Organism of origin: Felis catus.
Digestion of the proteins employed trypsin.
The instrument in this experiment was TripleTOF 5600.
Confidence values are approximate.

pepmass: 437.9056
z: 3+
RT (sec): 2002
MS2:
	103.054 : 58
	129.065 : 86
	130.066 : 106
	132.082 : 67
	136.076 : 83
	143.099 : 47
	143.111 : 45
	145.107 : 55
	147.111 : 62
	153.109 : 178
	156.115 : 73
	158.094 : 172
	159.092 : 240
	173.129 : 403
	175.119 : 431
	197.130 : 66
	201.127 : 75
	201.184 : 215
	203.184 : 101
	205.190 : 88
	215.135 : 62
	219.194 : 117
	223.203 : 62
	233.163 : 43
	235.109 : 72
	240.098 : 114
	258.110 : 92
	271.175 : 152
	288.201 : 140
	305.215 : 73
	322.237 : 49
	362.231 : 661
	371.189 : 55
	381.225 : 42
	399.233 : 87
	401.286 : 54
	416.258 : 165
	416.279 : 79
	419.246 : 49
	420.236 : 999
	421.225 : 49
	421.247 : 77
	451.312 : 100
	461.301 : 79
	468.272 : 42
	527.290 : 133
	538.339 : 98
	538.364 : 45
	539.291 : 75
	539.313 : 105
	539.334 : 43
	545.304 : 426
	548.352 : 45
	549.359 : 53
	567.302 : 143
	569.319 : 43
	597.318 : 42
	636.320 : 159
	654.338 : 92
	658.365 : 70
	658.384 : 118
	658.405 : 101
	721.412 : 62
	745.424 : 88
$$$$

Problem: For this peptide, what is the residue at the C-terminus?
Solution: Arginine, symbol R.

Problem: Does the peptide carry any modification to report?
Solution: Yes, the peptide is modified: an iTRAQ 8-plex tag on the N-terminus.

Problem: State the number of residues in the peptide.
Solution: 8 residues long.

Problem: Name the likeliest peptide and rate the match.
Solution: {"(itraq8)-DFSLEQLR": "high, 99%"}

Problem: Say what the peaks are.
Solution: 158.094 -> y1-NH3 | 175.119 -> y1 | 235.109 -> FS internal | 271.175 -> y2-NH3 | 288.201 -> y2 | 371.189 -> LEQ internal | 399.233 -> y3-NH3 | 416.258 -> y3 | 420.236 -> b1 | 527.290 -> y4-H2O | 539.313 -> a2 | 545.304 -> y4 | 567.302 -> b2 | 636.320 -> b3-H2O | 654.338 -> b3 | 658.384 -> y5 | 745.424 -> y6

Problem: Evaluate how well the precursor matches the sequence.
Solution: The mass error is -14.3 ppm, as the calculated m/z is 437.9118.

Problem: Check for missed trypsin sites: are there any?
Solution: Zero.

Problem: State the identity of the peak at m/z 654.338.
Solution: Peak m/z 654.338 -> b3: the first 3 residues (DFS), charge 1+.